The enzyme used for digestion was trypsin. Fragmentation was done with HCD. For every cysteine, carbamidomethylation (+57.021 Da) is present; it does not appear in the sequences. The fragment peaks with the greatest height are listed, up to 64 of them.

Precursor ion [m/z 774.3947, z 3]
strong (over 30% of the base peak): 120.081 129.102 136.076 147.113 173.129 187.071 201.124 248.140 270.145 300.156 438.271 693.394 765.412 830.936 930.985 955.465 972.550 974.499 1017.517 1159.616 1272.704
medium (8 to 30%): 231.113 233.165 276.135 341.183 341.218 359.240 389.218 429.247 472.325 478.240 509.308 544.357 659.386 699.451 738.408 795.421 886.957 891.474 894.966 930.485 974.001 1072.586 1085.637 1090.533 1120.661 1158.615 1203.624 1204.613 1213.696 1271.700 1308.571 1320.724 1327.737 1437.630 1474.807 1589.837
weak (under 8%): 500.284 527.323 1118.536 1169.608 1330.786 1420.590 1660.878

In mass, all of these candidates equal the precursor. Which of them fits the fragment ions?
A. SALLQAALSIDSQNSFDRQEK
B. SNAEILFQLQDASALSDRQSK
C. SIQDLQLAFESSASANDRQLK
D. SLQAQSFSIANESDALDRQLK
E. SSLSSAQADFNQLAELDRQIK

The peptide is SSLSSAQADFNQLAELDRQIK (E). A count of matched b and y ions gives 1 for A, 1 for B, 4 for C, 4 for D and 16 for E.

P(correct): 99%
Labelled peaks: 120.081 = immonium F, 129.102 = y(1)-18, 147.113 = y(1), 270.145 = b(3)-18, 544.357 = y(4), 659.386 = y(5), 795.421 = y(13)^2+, 830.936 = y(14)^2+, 894.966 = y(15)^2+, 930.485 = y(16)^2+, 930.985 = y(16)^2+ iso1, 972.550 = y(8), 974.001 = y(17)^2+, 974.499 = y(17)^2+ iso1, 1017.517 = y(18)^2+, 1085.637 = y(9), 1213.696 = y(10), 1327.737 = y(11), 1474.807 = y(12), 1589.837 = y(13), 1660.878 = y(14)